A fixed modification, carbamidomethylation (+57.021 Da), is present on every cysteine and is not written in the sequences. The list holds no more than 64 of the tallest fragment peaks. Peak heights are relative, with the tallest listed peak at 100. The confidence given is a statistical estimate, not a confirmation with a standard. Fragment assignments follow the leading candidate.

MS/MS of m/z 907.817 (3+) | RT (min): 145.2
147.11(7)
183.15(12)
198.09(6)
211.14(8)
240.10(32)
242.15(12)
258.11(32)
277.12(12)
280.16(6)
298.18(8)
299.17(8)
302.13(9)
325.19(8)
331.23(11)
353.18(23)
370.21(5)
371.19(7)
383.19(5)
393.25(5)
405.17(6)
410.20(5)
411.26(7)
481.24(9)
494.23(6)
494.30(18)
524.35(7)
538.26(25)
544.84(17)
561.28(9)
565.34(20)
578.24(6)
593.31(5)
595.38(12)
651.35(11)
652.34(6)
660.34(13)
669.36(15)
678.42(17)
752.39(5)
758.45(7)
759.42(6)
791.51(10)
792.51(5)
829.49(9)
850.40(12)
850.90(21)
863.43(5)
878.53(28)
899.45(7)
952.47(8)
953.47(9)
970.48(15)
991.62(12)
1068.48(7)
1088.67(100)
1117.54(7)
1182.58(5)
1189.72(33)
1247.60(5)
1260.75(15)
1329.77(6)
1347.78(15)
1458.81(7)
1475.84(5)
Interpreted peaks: 147.11 (y1 +K), 331.23 (y3 +AI), 494.30 (y4 +Y), 565.34 (y5 +A), 678.42 (y6 +L), 878.53 (y8 +SL), 991.62 (y9 +L), 1088.67 (y10 +P), 544.84 (y10++), 1189.72 (y11 +T), 1260.75 (y12 +A), 1347.78 (y13 +S), 1475.84 (y14 +Q), 258.11 (b2 +EQ), 371.19 (b3 +L), 669.36 (b6 +QGL), 899.45 (b8 +TE), 970.48 (b9 +A), 1117.54 (b10 +F), 1329.77 (y13-H2O), 1458.81 (y14-NH3), 240.10 (b2-H2O), 353.18 (b3-H2O), 481.24 (b4-H2O), 538.26 (b5-H2O), 651.35 (b6-H2O), 752.39 (b7-H2O), 952.47 (b9-H2O), 183.15 (PL-CO internal), 211.14 (PL internal), 242.15 (QL internal), 277.12 (FE internal), 280.16 (PLS-H2O internal), 298.18 (PLS internal), 299.17 (LQG internal), 302.13 (TEA internal), 370.21 (QLQ internal), 405.17 (FEQ internal), 411.26 (PLSL internal), 524.35 (PLSLL internal), 595.38 (PLSLLA internal), 953.47 (b9-H2O M+1)
Likeliest peptide: EQLQGLTEAFEQSATPLSLLAYAIK
Confidence: 99%
PTMs: none
Elemental formula: C123H197N29O40
Theoretical neutral mass: 2720.4273 Da
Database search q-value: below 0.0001
Residues the ladder does not order: E1-Q2, Q4-L6, T7-E8, S18-L19, A23-I24

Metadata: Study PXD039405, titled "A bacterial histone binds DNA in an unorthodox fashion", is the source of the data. enzyme=trypsin. The fragments were produced by HCD.